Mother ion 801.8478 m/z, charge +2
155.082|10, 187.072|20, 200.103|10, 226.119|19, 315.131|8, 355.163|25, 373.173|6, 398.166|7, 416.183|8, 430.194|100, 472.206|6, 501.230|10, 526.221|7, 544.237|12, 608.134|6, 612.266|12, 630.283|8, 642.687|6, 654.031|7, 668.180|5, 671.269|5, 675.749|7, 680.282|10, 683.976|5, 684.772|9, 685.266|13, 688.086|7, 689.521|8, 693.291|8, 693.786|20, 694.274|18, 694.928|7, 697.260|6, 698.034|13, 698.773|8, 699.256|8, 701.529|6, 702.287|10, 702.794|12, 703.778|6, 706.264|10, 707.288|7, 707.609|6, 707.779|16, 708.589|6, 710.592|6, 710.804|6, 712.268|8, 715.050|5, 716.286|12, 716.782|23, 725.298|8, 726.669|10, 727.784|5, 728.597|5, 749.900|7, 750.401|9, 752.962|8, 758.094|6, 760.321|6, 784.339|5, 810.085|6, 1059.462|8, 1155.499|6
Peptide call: AQDTQPSDATSAPGAEG (fairly high)
Elemental formula: C63H99N19O30; Precursor error: +0.3 ppm; Intensity explained: 36%; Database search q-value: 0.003; Species: Homo sapiens; Measured neutral mass: 1601.681 Da; Specificity: one end was not made by the enzyme
Peaks accounted for: y5 (430.194), PGAE internal (355.163), y2-H2O (187.072), APG internal (226.119), b5 (544.237), y6 (501.230), b2 (200.103), b3 (315.131), y12 (1059.462), b4 (416.183), b4-H2O (398.166), PSDAT internal (472.206), b12-H2O (1155.499)

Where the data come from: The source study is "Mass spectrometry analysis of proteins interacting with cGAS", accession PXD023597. The sample was taken from Homo sapiens. Conditions of this sample: strain: HEK293A; material: cell lysate immunoprecipitate; extract: S-protein agarose pull-down, SDS-PAGE gel slices, trypsin digest. The sample was digested using trypsin. The measurements used LTQ Orbitrap Elite as the mass spectrometer and HCD for fragmentation.